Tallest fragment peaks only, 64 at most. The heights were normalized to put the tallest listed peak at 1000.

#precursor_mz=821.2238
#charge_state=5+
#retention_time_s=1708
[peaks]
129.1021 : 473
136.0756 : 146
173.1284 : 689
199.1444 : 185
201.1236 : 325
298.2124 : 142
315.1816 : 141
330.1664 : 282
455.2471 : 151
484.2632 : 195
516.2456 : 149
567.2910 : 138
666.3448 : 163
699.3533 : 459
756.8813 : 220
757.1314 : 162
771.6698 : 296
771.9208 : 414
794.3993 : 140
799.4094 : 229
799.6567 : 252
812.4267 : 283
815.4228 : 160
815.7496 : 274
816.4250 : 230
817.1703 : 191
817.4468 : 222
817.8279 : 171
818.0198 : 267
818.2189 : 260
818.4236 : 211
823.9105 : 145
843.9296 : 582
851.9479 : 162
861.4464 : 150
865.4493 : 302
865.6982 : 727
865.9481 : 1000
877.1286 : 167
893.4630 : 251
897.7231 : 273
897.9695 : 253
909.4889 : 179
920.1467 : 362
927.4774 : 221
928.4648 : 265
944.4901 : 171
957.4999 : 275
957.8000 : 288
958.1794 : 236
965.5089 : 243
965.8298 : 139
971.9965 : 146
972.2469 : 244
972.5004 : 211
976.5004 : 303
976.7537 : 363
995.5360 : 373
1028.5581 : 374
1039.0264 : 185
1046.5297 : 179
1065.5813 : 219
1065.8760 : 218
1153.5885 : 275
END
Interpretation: TVEWKPTGFYLNGERVQLKGVCQHHDLGPLGSAAHTR, 0.90
PTMs: none; Matched intensity: 20%; Residues whose order the peaks leave open: T1-V2, P6-F9, Y10-L11, N12-H24, H25-G28, P29-L30, G31-A33, A34-R37
Explained peaks:
136.08	Y immonium
173.13	a2
201.12	b2
330.17	b3
455.25	y9 2+
484.26	y4
516.25	b4
666.34	y13 2+
699.35	y7
909.49	y9
927.48	y26 3+
1046.53	b9
1153.59	y32 3+

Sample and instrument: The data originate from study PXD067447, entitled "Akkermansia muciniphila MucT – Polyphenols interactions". The sample was prepared from Akkermansia muciniphila ATCC BAA-835. Experimental condition: strain: MucT (ATCC BAA-835); material: cells; medium: basal medium; treatment: vehicle control; time: 21 h. The peptides result from digestion with trypsin. Setup: Orbitrap Exploris 480, HCD.